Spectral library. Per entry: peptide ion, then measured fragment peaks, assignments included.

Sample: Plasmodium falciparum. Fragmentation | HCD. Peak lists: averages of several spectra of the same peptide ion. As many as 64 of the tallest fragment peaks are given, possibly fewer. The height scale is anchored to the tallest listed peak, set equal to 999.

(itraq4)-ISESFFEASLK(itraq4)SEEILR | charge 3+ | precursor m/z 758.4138
110.071	269
127.087	132
129.102	128
136.076	539
145.108	878 intact tag
145.113	368
157.097	88
158.092	132 y1-NH3
159.092	80
163.120	106
169.133	103
172.072	166
173.056	171
173.128	104
175.119	706 y1
183.149	155
189.087	86
197.128	103
201.123	179
207.113	124
217.082	249
226.118	89
228.181	148
230.197	129 a1
235.108	140
240.134	193
258.193	168 b1
271.176	101 y2-NH3
272.124	113
277.118	145
285.155	121
286.103	170 SES-H2O internal
288.203	90 y2
291.215	999
301.199	91
304.114	173 SES internal
312.155	83
355.247	145
362.253	160
378.247	115
401.287	205 y3
404.299	138
420.257	90
433.172	86
454.280	138
474.269	200 b3
509.806	85 y7^2+
530.331	145 y4
543.291	144 b4-H2O
561.301	206 b4
566.346	135 y8^2+
600.349	90
609.864	129 y9^2+
645.382	197 y10^2+
680.383	173 a5
690.359	184 b5-H2O
708.370	174 b5
746.405	236 y6
783.439	107 y12^2+
1008.524	118 y16^2+
1018.609	116 y7
1218.719	110 y9
1289.757	113 y10
1418.799	90 y11
Reliability: 99%

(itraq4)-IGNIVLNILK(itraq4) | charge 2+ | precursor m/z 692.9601
127.086	33
129.102	64
130.065	78
132.080	83
136.076	117
145.109	277 intact tag
155.117	37
159.092	46
167.081	44
183.113	48
183.149	104
185.165	48 IV-CO internal
200.139	42 NI-CO internal
201.123	35
209.103	60
212.102	35
213.087	32
213.160	42 IV internal
228.134	73 NI internal
228.183	52
230.198	72 a1
238.118	33
246.193	76
258.193	85 b1
274.188	50 y1-NH3
285.156	53 GNI internal
289.211	42
291.215	999 y1
301.199	37
390.282	36
401.263	99 a3
402.249	52
404.299	799 y2
414.284	41
428.275	158
429.258	743 b3
430.240	96
438.284	35
497.315	43
499.311	153
514.347	437 a4
517.383	256 y3
540.337	36
542.342	807 b4
596.388	36
613.416	80 y4-H2O
614.402	59 y4-NH3
624.385	39 b5-NH3
631.426	424 y4
641.411	533 b5
662.326	93
683.951	58 p-H2O^2+
684.448	195 p-NH3^2+
707.410	34
726.499	37 a6
744.510	432 y5
754.494	205 b6
843.579	397 y6
853.564	64
868.538	243 b7
956.663	79 y7
981.620	103 b8
1127.725	150 y9
1240.813	135
Reliability: 99%

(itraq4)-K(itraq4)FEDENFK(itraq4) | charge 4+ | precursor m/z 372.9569
102.056	187 imm. E
103.055	43
110.072	80
129.103	130
130.051	32
130.087	162
136.077	28
143.119	48
145.109	287 intact tag
147.114	127
158.094	37
172.077	130
175.120	152
182.061	37
187.146	37
188.152	45
189.104	47
194.155	30
195.160	390
200.072	95
209.158	277 b1^2+
215.141	28
216.147	63
217.099	45
228.184	91
231.100	31
246.195	94
259.155	49
260.139	194
260.199	26
268.695	206
271.179	54
282.693	119 b2^2+
286.013	28
287.009	30
289.213	47
291.217	999 y1
329.234	61
332.216	30
333.218	280
345.229	61
346.212	37
346.719	37
347.215	346 b3^2+
355.729	46
359.731	27
395.724	65 b4-H2O^2+
401.292	36
402.251	87
403.727	59
404.729	498 b4^2+
438.287	84 y2
450.749	37
458.278	103
458.315	64
459.754	33
469.252	33 b5^2+
486.310	111
488.324	32
530.334	39
535.305	46 y3-NH3
601.409	76
631.384	77
664.349	41 y4-NH3
Reliability: 99%